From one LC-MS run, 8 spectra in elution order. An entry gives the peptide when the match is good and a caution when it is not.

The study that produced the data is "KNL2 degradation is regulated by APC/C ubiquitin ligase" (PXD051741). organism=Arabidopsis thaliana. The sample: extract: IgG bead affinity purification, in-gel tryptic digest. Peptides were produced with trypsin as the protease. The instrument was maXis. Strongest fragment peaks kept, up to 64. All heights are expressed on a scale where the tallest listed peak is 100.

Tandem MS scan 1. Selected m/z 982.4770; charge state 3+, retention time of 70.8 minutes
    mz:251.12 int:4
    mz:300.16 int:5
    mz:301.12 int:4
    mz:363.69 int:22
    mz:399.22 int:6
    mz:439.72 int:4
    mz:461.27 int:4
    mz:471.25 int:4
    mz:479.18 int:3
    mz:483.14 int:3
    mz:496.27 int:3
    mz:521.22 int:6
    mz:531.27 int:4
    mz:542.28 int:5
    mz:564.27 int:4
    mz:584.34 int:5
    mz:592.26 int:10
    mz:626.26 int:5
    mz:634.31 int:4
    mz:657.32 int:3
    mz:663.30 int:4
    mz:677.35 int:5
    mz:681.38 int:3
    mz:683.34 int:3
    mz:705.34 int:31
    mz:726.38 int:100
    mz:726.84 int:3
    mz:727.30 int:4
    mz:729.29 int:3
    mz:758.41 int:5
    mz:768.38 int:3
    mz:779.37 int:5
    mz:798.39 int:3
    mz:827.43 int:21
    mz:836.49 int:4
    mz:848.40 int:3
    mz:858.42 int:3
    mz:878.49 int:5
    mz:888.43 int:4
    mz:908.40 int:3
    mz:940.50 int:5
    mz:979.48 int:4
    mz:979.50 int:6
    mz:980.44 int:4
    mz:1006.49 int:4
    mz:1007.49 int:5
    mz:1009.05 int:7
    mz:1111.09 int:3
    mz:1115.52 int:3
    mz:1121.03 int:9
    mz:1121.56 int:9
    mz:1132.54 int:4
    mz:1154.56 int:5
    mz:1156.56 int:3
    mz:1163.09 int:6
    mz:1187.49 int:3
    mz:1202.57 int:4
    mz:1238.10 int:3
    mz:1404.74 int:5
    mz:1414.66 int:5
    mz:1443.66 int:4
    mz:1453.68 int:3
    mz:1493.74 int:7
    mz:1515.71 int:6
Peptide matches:
- LIDEYAPGFSSSIISYDM(+15.99)LTPPDLER (confidence 0.90)
Labelled peaks: 363.69 [y6^2+], 471.25 [b4], 479.18 [internal DEYA], 521.22 [internal IDEY], 634.31 [b5], 677.35 [a6], 705.34 [b6], 726.38 [y6], 726.84 [y12^2+], 827.43 [y7], 940.50 [y8], 1006.49 [b9], 1121.03 [y20^2+], 1156.56 [y21^2+], 1202.57 [y10], 1238.10 [y22^2+], 1493.74 [b14]

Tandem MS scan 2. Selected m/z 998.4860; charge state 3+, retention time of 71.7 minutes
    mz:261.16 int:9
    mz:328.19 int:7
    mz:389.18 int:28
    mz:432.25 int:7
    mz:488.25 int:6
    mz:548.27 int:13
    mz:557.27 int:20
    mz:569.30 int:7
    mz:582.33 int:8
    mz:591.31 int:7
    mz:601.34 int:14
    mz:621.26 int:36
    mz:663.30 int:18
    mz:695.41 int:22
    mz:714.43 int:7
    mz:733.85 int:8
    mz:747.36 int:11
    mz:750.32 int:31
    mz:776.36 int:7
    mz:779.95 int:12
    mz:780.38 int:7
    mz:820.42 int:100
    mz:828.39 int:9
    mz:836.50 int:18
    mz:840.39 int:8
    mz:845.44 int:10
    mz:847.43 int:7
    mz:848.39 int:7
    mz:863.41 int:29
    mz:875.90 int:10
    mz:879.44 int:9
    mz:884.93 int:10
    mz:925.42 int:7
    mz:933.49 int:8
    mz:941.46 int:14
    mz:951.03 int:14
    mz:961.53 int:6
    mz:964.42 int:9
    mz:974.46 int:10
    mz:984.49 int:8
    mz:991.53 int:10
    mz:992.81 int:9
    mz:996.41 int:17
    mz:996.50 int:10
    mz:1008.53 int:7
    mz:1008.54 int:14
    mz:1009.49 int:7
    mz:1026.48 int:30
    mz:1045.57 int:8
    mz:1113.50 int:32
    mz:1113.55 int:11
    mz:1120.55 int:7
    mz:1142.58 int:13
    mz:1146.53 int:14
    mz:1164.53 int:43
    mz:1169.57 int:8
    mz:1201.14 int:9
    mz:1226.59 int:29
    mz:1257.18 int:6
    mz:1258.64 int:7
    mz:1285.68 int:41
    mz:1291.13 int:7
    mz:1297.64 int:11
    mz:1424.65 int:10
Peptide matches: no confident match

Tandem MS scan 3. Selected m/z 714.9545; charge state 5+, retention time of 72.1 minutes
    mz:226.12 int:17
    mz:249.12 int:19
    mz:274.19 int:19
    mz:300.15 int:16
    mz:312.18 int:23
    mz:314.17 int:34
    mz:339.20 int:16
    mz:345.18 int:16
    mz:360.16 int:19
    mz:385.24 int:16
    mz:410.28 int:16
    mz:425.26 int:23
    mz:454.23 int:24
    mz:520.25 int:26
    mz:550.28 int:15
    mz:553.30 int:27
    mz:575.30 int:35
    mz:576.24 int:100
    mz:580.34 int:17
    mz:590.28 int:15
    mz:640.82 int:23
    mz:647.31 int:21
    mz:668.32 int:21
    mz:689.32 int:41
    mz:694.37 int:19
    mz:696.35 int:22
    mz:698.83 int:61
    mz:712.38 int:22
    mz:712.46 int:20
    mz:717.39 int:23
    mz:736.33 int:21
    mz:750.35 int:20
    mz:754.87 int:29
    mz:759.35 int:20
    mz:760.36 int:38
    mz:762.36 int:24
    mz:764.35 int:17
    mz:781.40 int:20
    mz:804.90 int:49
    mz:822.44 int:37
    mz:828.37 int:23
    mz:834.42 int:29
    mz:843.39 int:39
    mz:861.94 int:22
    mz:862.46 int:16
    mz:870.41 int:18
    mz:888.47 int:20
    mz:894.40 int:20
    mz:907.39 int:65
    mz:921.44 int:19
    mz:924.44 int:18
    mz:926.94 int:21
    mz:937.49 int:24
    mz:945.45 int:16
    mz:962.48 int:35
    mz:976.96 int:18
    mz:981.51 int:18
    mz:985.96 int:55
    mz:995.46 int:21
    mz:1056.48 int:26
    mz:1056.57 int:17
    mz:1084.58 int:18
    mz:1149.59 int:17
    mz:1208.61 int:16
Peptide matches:
- LAEEFGPEWAMQHLVPQVLDMVNNPHYLHR (confidence 0.90)
Labelled peaks: 312.18 [y2], 314.17 [b3], 425.26 [y3], 575.30 [y9^2+], 590.28 [b5], 640.82 [y10^2+], 647.31 [b6], 689.32 [y11-H2O^2+], 754.87 [y12^2+], 822.44 [y6], 1149.59 [y9]

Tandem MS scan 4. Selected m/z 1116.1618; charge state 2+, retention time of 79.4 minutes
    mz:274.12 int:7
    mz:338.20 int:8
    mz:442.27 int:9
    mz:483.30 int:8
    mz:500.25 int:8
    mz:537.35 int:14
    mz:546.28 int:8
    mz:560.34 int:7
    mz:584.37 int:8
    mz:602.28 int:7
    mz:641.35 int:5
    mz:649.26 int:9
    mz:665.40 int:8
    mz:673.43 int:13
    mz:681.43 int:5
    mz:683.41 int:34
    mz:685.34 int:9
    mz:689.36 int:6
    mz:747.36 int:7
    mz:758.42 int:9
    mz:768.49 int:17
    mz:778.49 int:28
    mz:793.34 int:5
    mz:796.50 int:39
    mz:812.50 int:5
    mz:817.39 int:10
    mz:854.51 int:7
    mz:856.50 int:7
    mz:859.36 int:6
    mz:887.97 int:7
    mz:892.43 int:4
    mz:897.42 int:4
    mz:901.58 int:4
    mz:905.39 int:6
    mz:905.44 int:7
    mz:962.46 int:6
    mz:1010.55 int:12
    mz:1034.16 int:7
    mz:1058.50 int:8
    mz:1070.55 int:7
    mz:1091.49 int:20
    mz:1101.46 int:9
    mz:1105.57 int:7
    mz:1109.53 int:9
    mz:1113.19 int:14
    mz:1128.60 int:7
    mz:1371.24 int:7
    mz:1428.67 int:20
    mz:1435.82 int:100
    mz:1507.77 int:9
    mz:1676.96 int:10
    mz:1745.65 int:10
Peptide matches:
- VTIGALGAIPPLVVLLNEGTQR (confidence 0.60)
Labelled peaks: 442.27 [b5], 537.35 [b6-H2O], 665.40 [b8-H2O], 683.41 [b8], 768.49 [a9], 778.49 [b9-H2O], 796.50 [b9], 1435.82 [y13], 1676.96 [y16]

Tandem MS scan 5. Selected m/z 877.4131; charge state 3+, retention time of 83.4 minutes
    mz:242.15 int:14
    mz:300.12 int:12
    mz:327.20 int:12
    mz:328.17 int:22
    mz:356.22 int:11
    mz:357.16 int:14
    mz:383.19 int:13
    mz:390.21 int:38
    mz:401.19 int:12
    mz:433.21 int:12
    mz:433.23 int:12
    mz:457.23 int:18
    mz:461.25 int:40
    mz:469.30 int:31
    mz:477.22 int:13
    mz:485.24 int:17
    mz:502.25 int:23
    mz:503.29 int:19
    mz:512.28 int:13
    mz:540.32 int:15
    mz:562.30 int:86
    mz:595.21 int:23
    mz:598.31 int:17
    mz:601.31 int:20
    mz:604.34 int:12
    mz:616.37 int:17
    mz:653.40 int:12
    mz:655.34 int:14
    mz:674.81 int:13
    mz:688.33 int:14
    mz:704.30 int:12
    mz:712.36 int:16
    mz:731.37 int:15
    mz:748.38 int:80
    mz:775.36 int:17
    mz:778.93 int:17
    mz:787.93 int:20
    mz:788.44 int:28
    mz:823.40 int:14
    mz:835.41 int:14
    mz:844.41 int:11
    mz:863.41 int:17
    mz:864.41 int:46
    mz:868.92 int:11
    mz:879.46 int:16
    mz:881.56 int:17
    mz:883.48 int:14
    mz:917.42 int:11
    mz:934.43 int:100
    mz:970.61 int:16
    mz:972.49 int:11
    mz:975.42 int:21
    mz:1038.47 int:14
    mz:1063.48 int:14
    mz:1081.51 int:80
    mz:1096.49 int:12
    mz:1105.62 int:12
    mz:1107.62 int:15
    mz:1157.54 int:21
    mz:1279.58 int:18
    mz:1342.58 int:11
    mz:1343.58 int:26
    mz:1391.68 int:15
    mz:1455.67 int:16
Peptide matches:
- ALSETLDMNSLLNM(+15.99)FADWTASQR (confidence 0.90)
Labelled peaks: 383.19 [b4-H2O], 390.21 [y3], 461.25 [y4], 502.25 [b5], 562.30 [y5], 712.36 [b7-H2O], 748.38 [y6], 863.41 [y7], 917.42 [y8-NH3], 934.43 [y8], 1063.48 [y9-H2O], 1081.51 [y9], 1157.54 [b11-H2O], 1342.58 [y11], 1391.68 [y12-CH4SO], 1455.67 [y12]

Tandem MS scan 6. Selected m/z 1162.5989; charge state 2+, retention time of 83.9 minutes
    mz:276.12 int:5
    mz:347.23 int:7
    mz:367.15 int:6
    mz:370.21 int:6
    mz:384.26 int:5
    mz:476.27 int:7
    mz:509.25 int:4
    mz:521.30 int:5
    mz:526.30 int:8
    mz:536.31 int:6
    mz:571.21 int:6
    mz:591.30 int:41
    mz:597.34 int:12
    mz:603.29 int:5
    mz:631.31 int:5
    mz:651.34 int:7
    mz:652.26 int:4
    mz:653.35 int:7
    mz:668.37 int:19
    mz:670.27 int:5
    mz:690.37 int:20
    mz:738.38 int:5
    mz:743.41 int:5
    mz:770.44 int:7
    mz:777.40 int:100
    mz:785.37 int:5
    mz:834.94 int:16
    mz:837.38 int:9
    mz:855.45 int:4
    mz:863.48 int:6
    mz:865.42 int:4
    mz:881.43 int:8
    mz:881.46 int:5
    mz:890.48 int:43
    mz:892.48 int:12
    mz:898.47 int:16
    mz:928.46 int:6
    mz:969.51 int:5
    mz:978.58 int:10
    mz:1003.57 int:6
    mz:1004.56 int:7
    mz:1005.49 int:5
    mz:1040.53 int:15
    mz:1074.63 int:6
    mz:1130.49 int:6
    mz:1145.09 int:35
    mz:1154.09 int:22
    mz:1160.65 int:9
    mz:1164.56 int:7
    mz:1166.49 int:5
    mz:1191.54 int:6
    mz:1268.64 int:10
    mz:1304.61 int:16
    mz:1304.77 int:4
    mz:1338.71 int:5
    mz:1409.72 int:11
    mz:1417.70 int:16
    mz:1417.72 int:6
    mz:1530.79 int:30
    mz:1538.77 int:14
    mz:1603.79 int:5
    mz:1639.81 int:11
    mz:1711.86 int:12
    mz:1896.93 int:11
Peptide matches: no confident match

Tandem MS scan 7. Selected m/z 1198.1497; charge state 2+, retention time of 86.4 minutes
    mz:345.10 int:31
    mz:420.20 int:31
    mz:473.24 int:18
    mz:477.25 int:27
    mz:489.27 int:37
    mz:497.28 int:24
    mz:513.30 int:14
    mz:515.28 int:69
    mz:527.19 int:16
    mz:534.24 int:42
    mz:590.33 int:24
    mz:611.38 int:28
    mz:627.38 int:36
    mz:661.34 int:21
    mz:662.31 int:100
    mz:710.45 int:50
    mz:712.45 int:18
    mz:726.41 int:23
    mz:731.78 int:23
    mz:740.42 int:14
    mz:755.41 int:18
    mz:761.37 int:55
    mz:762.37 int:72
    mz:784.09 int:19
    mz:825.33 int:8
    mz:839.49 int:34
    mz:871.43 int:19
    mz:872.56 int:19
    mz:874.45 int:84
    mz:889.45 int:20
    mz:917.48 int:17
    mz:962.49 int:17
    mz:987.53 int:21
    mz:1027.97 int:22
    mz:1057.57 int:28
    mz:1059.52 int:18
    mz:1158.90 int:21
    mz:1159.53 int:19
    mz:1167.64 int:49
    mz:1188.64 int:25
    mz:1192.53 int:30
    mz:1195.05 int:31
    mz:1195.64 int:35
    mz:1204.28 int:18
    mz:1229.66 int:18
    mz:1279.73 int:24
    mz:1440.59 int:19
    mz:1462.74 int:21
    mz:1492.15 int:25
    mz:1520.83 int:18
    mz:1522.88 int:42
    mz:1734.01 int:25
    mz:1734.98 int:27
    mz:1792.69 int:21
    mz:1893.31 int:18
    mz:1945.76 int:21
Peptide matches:
- VLVDALVENNVLELLVQNMNR (confidence 0.99)
Labelled peaks: 420.20 [y3], 534.24 [y4], 611.38 [b6], 662.31 [y5], 710.45 [b7], 761.37 [y6], 839.49 [b8], 874.45 [y7], 987.53 [y8], 1229.66 [y10], 1279.73 [b12], 1734.01 [b16]

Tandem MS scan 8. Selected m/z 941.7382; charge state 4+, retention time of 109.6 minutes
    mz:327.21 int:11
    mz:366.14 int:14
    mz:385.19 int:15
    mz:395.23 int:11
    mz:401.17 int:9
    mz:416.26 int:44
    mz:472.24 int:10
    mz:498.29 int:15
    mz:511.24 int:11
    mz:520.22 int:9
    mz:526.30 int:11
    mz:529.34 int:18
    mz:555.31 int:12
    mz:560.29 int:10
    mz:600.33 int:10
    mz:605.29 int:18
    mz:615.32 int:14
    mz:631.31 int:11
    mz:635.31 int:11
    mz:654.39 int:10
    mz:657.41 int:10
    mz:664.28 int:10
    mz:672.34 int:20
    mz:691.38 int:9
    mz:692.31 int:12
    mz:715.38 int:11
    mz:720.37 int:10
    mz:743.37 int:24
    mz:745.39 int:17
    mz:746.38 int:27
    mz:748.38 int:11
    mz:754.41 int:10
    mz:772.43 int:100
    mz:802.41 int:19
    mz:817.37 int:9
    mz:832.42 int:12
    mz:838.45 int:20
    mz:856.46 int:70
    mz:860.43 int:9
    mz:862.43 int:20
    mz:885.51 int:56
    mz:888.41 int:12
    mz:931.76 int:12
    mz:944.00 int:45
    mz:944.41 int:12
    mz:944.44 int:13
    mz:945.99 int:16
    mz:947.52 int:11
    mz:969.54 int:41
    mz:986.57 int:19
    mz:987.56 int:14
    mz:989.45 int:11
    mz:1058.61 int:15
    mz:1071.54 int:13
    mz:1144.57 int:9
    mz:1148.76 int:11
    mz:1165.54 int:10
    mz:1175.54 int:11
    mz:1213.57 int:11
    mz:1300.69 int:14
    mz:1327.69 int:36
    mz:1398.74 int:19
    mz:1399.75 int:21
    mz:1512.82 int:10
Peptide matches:
- AMLQDIAILTGAEYLAMDMSLLVENATIDQLGIAR (confidence 0.90)
Labelled peaks: 416.26 [y4], 529.34 [y5], 657.41 [y6], 672.34 [b6], 691.38 [y13-H2O^2+], 715.38 [a7], 743.37 [b7], 754.41 [y7-H2O], 772.43 [y7], 838.45 [b8-H2O], 856.46 [b8], 885.51 [y8], 969.54 [b9], 986.57 [y9], 1300.69 [y12], 1327.69 [b13], 1399.75 [y13], 1512.82 [y14]